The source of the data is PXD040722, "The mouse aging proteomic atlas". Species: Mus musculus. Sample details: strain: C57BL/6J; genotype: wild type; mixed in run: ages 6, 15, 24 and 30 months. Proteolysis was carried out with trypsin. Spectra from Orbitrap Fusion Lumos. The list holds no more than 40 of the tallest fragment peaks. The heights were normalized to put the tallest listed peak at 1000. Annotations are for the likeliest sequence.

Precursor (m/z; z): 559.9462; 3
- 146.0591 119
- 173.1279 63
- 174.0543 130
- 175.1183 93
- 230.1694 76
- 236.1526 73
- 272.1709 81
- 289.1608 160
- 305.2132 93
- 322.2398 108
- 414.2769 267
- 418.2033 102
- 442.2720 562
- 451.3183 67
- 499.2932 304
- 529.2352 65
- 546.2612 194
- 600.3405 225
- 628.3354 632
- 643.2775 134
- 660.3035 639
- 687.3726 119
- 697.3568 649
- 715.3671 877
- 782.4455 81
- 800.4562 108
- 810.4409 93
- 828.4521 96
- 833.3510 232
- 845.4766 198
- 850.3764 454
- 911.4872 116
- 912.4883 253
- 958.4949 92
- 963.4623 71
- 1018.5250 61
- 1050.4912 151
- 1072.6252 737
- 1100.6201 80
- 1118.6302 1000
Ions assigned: 175.1183: y1, 289.1608: y2, 305.2132: cleaved tag, 414.2769: a1, 418.2033: y3, 442.2720: b1, 499.2932: b2, 529.2352: y4-NH3, 546.2612: y4, 600.3405: a3, 628.3354: b3, 643.2775: y5-NH3, 660.3035: y5, 687.3726: a4, 697.3568: b4-H2O, 715.3671: b4, 800.4562: a5, 810.4409: b5-H2O, 828.4521: b5, 833.3510: y6-NH3, 850.3764: y6, 963.4623: y7, 1018.5250: b6, 1050.4912: y8
Top candidate: [+304.2071]-HGESLW[+3.9949]NQENR
Match confidence: highly likely, 90%
PTMs: a TMTpro tag on the N-terminus and oxidation to kynurenine on W6; Chemical formula: C64[13C]7H109N21[15N]2O24; Intensity explained: 66%; Cleavages seen: 10 of 10; Source protein: Phosphoglycerate mutase 2 (Pgam2, O70250)